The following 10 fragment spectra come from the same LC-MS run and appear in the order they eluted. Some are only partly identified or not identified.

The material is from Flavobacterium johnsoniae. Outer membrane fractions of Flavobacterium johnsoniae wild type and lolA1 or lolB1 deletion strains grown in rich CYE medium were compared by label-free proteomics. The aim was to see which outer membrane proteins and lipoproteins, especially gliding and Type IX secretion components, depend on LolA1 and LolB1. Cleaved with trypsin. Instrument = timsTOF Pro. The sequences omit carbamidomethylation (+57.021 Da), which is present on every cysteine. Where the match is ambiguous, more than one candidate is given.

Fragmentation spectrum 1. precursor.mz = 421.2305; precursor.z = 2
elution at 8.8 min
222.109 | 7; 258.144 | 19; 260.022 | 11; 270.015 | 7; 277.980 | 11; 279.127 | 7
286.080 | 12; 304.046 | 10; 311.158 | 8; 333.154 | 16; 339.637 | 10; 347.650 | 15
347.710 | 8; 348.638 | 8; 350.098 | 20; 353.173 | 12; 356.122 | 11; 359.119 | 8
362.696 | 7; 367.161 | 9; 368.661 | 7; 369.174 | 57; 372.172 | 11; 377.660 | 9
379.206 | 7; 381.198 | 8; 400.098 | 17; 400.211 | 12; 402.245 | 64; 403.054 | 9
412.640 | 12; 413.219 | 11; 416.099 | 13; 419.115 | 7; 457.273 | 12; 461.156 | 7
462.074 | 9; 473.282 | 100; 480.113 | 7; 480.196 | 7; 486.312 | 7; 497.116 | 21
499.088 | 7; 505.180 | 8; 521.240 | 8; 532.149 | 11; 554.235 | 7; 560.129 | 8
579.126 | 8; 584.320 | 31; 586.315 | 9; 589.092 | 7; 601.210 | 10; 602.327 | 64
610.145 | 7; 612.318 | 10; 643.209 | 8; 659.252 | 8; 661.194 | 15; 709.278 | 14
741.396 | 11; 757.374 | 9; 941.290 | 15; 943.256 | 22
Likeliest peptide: (pyro)-QKEAGVAR
Assignment confidence: high
Chemical formula: C35H60N12O12 | Precursor mass error: +1.3 ppm | Matched intensity: 34% | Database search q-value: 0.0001 | Source protein: Aminomethyltransferase (gcvT, A0A1M7BDJ6) | Residues the ladder does not order: Q1-K2, G5-R8
Explained peaks: 369.174 -> b3; 402.245 -> y4; 473.282 -> y5; 584.320 -> y6-H2O; 602.327 -> y6

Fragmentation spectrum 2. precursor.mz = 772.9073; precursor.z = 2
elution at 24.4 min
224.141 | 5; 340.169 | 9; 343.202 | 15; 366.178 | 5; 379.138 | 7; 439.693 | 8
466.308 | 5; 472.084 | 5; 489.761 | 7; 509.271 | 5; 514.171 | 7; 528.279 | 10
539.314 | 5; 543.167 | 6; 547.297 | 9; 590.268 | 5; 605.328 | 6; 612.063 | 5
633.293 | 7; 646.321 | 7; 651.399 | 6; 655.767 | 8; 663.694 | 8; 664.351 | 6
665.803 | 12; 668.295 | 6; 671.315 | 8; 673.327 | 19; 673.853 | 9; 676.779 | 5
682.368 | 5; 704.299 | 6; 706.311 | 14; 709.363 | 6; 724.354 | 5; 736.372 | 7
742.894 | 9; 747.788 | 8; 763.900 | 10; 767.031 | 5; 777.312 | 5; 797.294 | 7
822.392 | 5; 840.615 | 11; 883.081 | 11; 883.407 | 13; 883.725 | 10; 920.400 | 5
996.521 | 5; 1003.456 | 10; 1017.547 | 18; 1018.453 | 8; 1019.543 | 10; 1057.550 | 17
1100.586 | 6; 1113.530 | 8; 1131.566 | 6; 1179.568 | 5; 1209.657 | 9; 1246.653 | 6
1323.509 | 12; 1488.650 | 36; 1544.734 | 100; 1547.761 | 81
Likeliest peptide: TIQANPTLKQNPGY
Assignment confidence: high
Chemical formula: C68H109N19O22 | Precursor mass error: +0.4 ppm | Matched intensity: 15% | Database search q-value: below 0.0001 | Residues the ladder does not order: T1-Q3, P6-N11, P12-G13
Explained peaks: 343.202 -> b3; 509.271 -> y9(2+); 528.279 -> b5; 539.314 -> b10-H2O(2+); 605.328 -> b11(2+); 673.853 -> b13-NH3(2+); 682.368 -> b13(2+); 709.363 -> b7-NH3; 763.900 -> p-H2O(2+); 1017.547 -> y9; 1131.566 -> y10; 1209.657 -> b11

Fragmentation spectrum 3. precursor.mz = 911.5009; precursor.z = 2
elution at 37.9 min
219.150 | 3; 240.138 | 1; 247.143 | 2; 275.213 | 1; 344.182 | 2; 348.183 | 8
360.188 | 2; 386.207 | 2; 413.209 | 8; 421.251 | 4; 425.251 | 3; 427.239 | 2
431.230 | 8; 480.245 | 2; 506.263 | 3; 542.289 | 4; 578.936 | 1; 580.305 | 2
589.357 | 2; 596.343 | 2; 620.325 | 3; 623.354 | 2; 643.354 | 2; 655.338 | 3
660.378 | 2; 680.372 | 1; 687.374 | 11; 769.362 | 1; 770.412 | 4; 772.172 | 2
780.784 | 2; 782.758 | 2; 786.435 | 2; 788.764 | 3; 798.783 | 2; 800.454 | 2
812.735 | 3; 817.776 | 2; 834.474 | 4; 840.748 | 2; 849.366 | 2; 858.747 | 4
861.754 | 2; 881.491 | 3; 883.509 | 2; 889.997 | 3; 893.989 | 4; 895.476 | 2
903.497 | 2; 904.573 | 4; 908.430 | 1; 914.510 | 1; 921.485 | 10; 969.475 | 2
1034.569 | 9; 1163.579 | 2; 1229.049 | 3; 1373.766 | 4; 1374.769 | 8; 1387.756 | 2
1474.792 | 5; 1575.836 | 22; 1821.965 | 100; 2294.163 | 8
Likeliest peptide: FVTTPIEISMNSVQKK
Assignment confidence: high
Chemical formula: C81H136N20O25S | Precursor mass error: +9.1 ppm | Matched intensity: 56% | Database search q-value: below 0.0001 | Residues the ladder does not order: F1-V2, P5-E7, S9-N11, S12-Q14
Explained peaks: 219.150 -> a2; 247.143 -> b2; 275.213 -> y2; 431.230 -> b4-H2O; 589.357 -> y5; 687.374 -> y12(2+); 770.412 -> b7-H2O; 883.509 -> b8-H2O; 921.485 -> y8; 1034.569 -> y9; 1373.766 -> y12; 1474.792 -> y13; 1575.836 -> y14; 1821.965 -> p

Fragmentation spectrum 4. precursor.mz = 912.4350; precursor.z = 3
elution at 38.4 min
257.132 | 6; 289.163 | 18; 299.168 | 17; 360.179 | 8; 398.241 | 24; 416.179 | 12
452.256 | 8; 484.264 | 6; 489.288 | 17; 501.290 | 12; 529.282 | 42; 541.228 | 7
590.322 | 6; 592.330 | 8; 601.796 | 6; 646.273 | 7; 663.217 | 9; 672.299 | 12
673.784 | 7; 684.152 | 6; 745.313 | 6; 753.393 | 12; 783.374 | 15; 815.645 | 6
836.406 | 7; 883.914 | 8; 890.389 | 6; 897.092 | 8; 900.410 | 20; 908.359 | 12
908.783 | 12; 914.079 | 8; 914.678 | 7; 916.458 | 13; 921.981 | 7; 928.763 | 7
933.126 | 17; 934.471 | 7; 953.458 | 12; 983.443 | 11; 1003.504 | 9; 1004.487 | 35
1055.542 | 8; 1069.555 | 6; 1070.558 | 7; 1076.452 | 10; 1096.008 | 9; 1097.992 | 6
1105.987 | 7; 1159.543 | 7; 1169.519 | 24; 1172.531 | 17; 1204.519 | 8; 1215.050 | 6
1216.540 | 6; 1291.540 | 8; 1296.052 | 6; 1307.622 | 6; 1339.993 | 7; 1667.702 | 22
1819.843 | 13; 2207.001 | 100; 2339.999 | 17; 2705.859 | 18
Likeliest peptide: INAVMPDGTAVTTM(ox)DAQSYYTTVGGR
Assignment confidence: high
Chemical formula: C115H183N31O42S2 | Precursor mass error: +9.3 ppm | Matched intensity: 37% | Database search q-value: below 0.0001 | Source protein: TonB-linked outer membrane protein, SusC/RagA family (SAMN05444388_10228, A0A1M5IBV6) | Residues the ladder does not order: I1-A3, P6-D15, A16-S18, T21-V23, G24-R26
Explained peaks: 289.163 -> y3; 299.168 -> b3; 398.241 -> b4; 501.290 -> a5; 529.282 -> b5; 590.322 -> y6; 601.796 -> y11(2+); 753.393 -> y7; 916.458 -> y8; 953.458 -> b10-NH3; 1169.519 -> y22(2+); 1819.843 -> b18; 2207.001 -> y21

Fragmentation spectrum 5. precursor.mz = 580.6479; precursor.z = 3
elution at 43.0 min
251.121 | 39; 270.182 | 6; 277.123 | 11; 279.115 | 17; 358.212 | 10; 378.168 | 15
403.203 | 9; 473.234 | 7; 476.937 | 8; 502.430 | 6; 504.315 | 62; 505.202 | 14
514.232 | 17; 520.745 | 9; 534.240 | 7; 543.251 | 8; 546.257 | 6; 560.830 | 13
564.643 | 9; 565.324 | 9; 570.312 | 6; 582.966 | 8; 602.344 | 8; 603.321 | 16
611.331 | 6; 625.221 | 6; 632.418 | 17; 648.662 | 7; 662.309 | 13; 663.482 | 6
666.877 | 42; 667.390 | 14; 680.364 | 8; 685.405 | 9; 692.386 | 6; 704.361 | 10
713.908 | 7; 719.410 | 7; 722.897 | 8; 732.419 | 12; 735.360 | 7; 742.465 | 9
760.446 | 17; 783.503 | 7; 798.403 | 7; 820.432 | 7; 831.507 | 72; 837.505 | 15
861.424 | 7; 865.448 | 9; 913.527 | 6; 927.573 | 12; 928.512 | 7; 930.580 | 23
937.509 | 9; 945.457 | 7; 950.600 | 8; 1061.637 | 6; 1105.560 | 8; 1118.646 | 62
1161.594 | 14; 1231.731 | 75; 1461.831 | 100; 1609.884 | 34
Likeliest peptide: MFETLGMVAQKPFIK
Assignment confidence: very high
Chemical formula: C81H130N18O20S2 | Precursor mass error: +3.9 ppm | Matched intensity: 54% | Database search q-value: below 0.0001 | Source protein: Biotin synthase (bioB, A5FLT1) | Residues the ladder does not order: M1-F2, A9-Q10, P12-K15
Explained peaks: 251.121 -> a2; 279.115 -> b2; 358.212 -> int PFI; 378.168 -> int FET; 403.203 -> int TLGM; 504.315 -> y4; 632.418 -> y5; 666.877 -> y12(2+); 722.897 -> y13-NH3(2+); 831.507 -> y7; 930.580 -> y8; 1061.637 -> y9; 1118.646 -> y10; 1231.731 -> y11; 1461.831 -> y13

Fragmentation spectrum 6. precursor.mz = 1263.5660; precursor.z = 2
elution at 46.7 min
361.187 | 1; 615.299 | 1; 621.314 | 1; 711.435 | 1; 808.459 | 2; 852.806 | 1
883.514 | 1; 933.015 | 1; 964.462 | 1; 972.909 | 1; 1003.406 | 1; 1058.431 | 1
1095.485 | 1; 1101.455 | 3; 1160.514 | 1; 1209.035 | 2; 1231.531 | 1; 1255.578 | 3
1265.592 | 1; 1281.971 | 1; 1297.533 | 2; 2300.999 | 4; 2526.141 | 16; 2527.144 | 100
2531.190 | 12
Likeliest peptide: IIVSLGGWGGCEPCSDAFSTAEGR
Assignment confidence: low
Explained peaks: 361.187 -> y3; 808.459 -> b8-H2O; 883.514 -> b9; 1297.533 -> y12; 2526.141 -> p

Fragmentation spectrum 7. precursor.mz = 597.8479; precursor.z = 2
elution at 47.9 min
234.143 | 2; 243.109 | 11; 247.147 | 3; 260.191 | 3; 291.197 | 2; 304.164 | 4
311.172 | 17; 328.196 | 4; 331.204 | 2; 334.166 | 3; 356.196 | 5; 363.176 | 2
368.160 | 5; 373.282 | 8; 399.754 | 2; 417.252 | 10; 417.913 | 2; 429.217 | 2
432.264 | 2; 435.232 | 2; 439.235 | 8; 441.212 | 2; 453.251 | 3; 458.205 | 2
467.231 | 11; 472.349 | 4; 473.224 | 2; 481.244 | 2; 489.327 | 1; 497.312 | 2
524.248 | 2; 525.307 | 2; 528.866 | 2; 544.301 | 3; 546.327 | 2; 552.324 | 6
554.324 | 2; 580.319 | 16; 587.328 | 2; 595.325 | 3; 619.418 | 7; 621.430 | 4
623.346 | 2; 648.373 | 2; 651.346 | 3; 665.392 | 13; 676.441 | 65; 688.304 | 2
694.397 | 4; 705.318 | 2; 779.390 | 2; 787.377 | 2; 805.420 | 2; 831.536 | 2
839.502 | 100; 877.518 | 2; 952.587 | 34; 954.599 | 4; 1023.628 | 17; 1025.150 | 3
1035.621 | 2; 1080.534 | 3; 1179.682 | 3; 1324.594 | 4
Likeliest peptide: GNALYGFVILK
Assignment confidence: very high
Chemical formula: C58H91N13O14 | Precursor mass error: +0.3 ppm | Matched intensity: 64% | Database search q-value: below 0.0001 | Source protein: Acetate--CoA ligase (SAMN05444388_110127, A0A1M5SU46) | Residues the ladder does not order: G1-N2, I9-K11
Explained peaks: 243.109 -> b3; 304.164 -> int GFV; 328.196 -> a4; 356.196 -> b4; 368.160 -> int YGF; 373.282 -> y3; 417.252 -> int GFVI; 467.231 -> int YGFV; 472.349 -> y4; 481.244 -> int LYGF; 619.418 -> y5; 676.441 -> y6; 839.502 -> y7; 952.587 -> y8; 1023.628 -> y9

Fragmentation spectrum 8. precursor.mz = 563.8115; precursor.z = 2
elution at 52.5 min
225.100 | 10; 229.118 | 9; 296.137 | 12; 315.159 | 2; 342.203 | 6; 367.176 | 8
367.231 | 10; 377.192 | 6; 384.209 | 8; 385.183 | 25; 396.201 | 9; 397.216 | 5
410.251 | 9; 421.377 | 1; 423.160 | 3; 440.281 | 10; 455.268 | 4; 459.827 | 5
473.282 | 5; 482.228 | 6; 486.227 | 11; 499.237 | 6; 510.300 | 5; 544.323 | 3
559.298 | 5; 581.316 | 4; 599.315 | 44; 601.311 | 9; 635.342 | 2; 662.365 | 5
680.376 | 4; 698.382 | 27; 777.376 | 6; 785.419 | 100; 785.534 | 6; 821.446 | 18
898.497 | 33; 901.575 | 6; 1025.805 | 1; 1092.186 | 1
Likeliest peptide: IDLKNCHVK
Assignment confidence: moderate
Explained peaks: 229.118 -> b2; 342.203 -> b3; 785.419 -> y6; 898.497 -> y7

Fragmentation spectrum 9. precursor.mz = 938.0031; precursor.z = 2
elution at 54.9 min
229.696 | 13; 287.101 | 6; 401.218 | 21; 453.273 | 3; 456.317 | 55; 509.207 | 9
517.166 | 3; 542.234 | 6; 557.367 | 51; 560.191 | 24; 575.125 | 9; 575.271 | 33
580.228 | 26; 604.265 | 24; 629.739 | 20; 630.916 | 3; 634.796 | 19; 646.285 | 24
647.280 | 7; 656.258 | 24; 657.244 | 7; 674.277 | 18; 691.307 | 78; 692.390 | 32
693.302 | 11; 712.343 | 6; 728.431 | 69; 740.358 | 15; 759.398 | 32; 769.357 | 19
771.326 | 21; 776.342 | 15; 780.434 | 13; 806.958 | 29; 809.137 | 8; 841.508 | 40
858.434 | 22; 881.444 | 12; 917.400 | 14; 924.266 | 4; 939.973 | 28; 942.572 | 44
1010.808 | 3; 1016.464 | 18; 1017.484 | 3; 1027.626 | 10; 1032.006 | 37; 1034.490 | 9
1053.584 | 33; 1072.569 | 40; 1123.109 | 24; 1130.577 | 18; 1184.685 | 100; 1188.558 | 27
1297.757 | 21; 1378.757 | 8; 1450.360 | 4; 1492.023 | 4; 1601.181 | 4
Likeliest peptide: DFSNNILETIGNTPLVK
Assignment confidence: very high
Chemical formula: C83H135N21O28 | Precursor mass error: +7.0 ppm | Matched intensity: 44% | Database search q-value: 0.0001 | Residues the ladder does not order: D1-F2, S3-N5, L7-E8, G11-N12, P14-K17
Explained peaks: 456.317 -> y4; 557.367 -> y5; 674.277 -> b6-NH3; 691.307 -> b6; 728.431 -> y7; 806.958 -> y15(2+); 841.508 -> y8; 942.572 -> y9; 1016.464 -> b9-H2O; 1034.490 -> b9; 1053.584 -> y10-H2O; 1184.685 -> y11; 1297.757 -> y12

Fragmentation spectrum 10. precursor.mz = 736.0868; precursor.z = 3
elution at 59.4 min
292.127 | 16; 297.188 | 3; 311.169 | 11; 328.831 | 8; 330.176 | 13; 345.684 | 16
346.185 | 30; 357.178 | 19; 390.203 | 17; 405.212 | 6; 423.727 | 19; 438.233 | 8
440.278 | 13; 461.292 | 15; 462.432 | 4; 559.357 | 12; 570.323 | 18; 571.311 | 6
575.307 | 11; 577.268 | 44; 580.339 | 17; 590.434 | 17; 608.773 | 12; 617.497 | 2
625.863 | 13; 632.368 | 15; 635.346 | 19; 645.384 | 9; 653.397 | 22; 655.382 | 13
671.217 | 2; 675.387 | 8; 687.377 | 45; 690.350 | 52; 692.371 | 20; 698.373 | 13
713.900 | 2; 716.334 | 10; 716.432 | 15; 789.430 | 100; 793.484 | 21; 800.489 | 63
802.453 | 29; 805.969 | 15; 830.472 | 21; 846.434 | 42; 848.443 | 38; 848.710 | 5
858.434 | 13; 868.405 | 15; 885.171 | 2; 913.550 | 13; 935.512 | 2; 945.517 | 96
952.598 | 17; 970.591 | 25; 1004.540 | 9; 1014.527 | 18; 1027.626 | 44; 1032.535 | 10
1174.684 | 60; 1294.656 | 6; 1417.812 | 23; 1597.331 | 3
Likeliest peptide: HENPVLVGVSFGGILVQEIAK
Assignment confidence: high
Chemical formula: C101H164N26O29 | Precursor mass error: +10.3 ppm | Matched intensity: 55% | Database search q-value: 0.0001 | Source protein: Pimeloyl-ACP methyl ester carboxylesterase (SAMN05444388_10383, A0A1M7DX26) | Residues the ladder does not order: H1-N3, P4-V5, G13-I14, L15-K21
Explained peaks: 292.127 -> int SFG; 311.169 -> int NPV; 345.684 -> b6(2+); 357.178 -> int VQE; 423.727 -> b8(2+); 570.323 -> y5-H2O; 571.311 -> y5-NH3; 577.268 -> b5; 690.350 -> b6; 789.430 -> b7; 800.489 -> y7; 846.434 -> b8; 913.550 -> y18(2+); 945.517 -> b9; 952.598 -> y9-H2O; 970.591 -> y9; 1014.527 -> b10-H2O; 1027.626 -> y10; 1032.535 -> b10; 1174.684 -> y11; 1417.812 -> y14